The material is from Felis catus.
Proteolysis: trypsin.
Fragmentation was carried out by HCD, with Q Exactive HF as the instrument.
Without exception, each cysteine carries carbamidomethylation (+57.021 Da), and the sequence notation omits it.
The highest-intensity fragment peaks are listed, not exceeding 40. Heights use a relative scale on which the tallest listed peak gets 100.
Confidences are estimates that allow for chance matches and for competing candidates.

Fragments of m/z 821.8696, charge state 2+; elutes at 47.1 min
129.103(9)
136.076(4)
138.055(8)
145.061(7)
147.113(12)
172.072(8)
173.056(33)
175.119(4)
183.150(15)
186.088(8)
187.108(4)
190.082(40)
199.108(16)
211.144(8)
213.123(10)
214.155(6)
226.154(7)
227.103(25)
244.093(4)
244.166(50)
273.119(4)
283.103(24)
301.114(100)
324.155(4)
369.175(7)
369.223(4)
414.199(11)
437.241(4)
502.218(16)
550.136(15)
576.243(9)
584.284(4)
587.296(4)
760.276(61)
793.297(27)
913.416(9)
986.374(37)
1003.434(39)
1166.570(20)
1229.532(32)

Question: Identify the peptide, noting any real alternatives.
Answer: DGQLPEPIGCGCDPK
ID confidence: 0.99
Alternative assignments: n/a

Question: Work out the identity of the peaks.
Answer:
| m/z | ion |
|---|---|
| 129.103 | y1-H2O |
| 145.061 | a2 |
| 147.113 | y1 |
| 173.056 | b2 |
| 183.150 | int(LP-CO) |
| 186.088 | int(GQ) |
| 199.108 | int(PE-CO) |
| 211.144 | int(LP) |
| 226.154 | y2-H2O |
| 227.103 | int(PE) |
| 244.166 | y2 |
| 273.119 | a3 |
| 283.103 | b3-H2O |
| 301.114 | b3 |
| 324.155 | int(PEP) |
| 414.199 | b4 |
| 437.241 | int(LPEP) |
| 502.218 | y9++ |
| 576.243 | y5 |
| 793.297 | y7 |
| 1003.434 | y9 |
| 1229.532 | y11 |

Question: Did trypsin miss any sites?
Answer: No missed cleavages.